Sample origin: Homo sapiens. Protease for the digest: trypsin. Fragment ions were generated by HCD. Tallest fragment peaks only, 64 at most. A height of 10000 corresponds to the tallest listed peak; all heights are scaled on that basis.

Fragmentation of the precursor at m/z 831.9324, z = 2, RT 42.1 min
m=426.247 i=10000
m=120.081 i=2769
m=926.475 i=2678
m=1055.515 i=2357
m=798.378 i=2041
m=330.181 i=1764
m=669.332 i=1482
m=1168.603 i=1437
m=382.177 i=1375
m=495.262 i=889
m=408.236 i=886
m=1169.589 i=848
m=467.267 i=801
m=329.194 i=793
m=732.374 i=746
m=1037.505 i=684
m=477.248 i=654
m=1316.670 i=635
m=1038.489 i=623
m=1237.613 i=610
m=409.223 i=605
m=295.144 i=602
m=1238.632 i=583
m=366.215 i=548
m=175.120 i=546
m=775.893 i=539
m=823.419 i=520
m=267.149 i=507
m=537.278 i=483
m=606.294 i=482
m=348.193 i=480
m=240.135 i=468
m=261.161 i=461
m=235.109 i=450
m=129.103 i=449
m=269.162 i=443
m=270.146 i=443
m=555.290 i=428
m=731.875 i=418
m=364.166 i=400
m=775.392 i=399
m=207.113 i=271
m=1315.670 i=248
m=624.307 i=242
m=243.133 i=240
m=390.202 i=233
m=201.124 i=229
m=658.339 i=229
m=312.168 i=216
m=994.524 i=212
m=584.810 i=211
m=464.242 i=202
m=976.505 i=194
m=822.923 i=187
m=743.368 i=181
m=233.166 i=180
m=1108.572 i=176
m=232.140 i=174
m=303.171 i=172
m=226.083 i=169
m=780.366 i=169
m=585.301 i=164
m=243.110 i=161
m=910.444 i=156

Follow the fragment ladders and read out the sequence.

The uncharged mass of the precursor at m/z 831.9324 (2+) is 1661.850 Da.

Starting from water plus a proton (19.018), the y series reads from the C-terminus:
y1 175.120: +156.102 = R
y2 232.140: +57.020 = G
y3 329.194: +97.054 = P
y4 426.247: +97.053 = P
y5 555.290: +129.043 = E
y6 669.332: +114.042 = N
y7 798.378: +129.046 = E
y8 926.475: +128.097 = K
y9 1055.515: +129.040 = E
y10 1168.603: +113.088 = L/I
y11 1315.670: +147.067 = F
The whole peptide (MH+) lies 347.19 above the last y ion, matching a gap that this step does not resolve

b ions: N-terminus first, starting mass one proton (1.007):
b2 201.124: +200.117 = tentatively L/I + S, or T + V, order unknown
b3 348.193: +147.069 = F
b4 495.262: +147.069 = F
b(n) 994.524: +499.262 = a gap that this step does not resolve
b(n) 1108.572: +114.048 = N
b(n) 1237.613: +129.041 = E

These steps get as far as (200.117 Da)FFLEKENEPPGR, leaving the gaps open. Each L may be isoleucine.

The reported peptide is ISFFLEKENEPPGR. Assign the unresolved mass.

200.117 Da is IS, whose residues add up to 200.116.
The peptide's calculated mass is 1661.841 Da.

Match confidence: 99%
Annotated peaks: 120.081: Imm-F, 175.120: y1, 201.124: b2, 207.113: internal SF-CO, 232.140: y2, 233.166: internal FL-CO, 235.109: internal SF, 243.133: internal LE, 261.161: internal FL, 267.149: internal FF-CO, 295.144: internal FF, 312.168: y3-NH3, 329.194: y3, 330.181: b3-H2O, 348.193: b3, 364.166: internal SFF-H2O, 382.177: internal SFF, 390.202: internal FLE, 408.236: y4-H2O, 409.223: y4-NH3, 426.247: y4, 467.267: a4, 477.248: b4-H2O, 495.262: b4, 537.278: y5-H2O, 555.290: y5, 584.810: y10(2+), 658.339: y11(2+), 669.332: y6, 731.875: y12(2+), 775.392: y13(2+), 775.893: y13(2+) isotope, 780.366: y7-H2O, 798.378: y7, 822.923: p-H2O(2+), 823.419: p-NH3(2+), 926.475: y8, 994.524: b8, 1037.505: y9-H2O, 1038.489: y9-NH3, 1055.515: y9, 1108.572: b9, 1168.603: y10, 1237.613: b10, 1315.670: y11, 1316.670: b11-H2O